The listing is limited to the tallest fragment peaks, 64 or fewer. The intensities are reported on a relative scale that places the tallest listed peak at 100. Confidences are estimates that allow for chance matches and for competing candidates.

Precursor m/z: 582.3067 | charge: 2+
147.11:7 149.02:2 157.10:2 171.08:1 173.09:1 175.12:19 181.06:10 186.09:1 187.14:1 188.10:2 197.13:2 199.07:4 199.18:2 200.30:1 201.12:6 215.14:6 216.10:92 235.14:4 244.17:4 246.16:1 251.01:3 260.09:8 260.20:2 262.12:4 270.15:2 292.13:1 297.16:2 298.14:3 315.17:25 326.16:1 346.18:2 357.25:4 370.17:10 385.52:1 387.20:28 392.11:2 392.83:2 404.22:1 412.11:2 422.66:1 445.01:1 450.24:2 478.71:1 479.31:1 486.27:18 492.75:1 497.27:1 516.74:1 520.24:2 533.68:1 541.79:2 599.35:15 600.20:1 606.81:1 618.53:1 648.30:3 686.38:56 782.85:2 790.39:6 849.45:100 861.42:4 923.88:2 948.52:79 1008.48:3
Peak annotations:
175.12	y1
387.20	y3
486.27	y4
599.35	y5
686.38	y6
849.45	y7
948.52	y8
216.10	b2
315.17	b3
370.17	y3-NH3
199.07	b2-NH3
297.16	b3-H2O
298.14	b3-NH3
188.10	a2
197.13	internal-VP
201.12	internal-SL
First choice: SQVYSLVPDR (prob. 99%)
Mods: none
Theoretical neutral mass: 1162.5982 Da
Error: +0.5 ppm
Bond coverage: 7 of 9

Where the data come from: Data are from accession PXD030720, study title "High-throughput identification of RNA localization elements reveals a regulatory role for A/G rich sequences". Source species: Mus musculus. Proteolysis was carried out with trypsin. Measured on Q Exactive HF. Note that fragments of known charge are reported as if singly charged.